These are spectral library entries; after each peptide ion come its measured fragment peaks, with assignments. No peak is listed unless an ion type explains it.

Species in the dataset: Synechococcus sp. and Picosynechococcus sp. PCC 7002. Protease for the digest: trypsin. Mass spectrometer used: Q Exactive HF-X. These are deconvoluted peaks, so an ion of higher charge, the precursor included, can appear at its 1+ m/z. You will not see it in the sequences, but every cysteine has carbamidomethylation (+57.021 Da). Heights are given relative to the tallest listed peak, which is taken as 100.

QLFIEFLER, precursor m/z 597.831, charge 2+
214.154, 40 [a2]
224.139, 30 [b2-H2O]
233.164, 25 [LF-CO internal]
242.149, 18 [b2]
243.133, 9 [IE internal]
261.159, 10 [LF internal]
304.159, 5 [y2]
371.203, 12 [b3-H2O]
372.192, 5 [b3-NH3]
389.217, 9 [b3]
390.201, 6 [FIE internal]
417.243, 6 [y3]
564.312, 46 [y4]
588.822, 13 [prec-H2O++]
675.341, 11 [y5-H2O]
693.355, 69 [y5]
806.441, 40 [y6]
953.504, 100 [y7]
1066.591, 7 [y8]
Est. probability: 99%

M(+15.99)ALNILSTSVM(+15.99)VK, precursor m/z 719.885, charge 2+
200.139, 23 [LN-CO internal]
219.079, 100 [b2]
227.174, 11 [IL internal]
228.134, 22 [LN internal]
268.165, 18 [b3-CH4SO]
304.168, 10 [a3]
314.155, 10 [b3-H2O]
329.217, 9 [y3-CH4SO]
332.163, 93 [b3]
341.217, 12 [LNI internal]
382.206, 8 [b4-CH4SO]
393.216, 24 [y3]
429.176, 7 [b4-NH3]
446.204, 30 [b4]
492.284, 8 [y4]
495.290, 10 [b5-CH4SO]
542.264, 8 [b5-NH3]
559.291, 22 [b5]
579.312, 15 [y5]
616.361, 10 [y6-CH4SO]
680.358, 15 [y6]
703.394, 34 [y7-CH4SO]
767.395, 60 [y7]
880.480, 95 [y8]
993.565, 26 [y9]
1043.606, 43 [y10-CH4SO]
1107.605, 44 [y10]
1156.686, 14 [y11-CH4SO]
1220.688, 16 [y11]
Est. probability: 99%